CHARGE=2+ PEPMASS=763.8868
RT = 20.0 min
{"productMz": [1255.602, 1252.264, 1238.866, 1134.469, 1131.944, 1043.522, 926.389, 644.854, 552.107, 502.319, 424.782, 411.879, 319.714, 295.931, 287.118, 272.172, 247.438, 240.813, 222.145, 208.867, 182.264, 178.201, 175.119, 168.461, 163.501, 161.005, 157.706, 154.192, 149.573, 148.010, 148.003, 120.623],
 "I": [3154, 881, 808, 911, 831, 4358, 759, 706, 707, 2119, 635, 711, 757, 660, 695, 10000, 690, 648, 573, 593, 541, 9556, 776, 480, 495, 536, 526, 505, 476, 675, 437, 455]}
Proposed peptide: SGK[+229.1629]PEEADPDPR, fair
Observed mass: 1525.759 Da
Annotation: [(175.119, "y1"), (272.172, "y2"), (502.319, "b3"), (1043.522, "b8"), (1255.602, "b10")]

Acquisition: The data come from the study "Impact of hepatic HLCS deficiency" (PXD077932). organism=Mus musculus. Sample conditions: run type: fraction series; material: liver; genotype: Hlcs floxed; time: 24 h fasted; tmt mix: eGFP-injected control and iCre-injected Hlcs liver knockout; fraction: 12. For digestion, trypsin was used. Instrument = Orbitrap Fusion Lumos; fragmentation = HCD.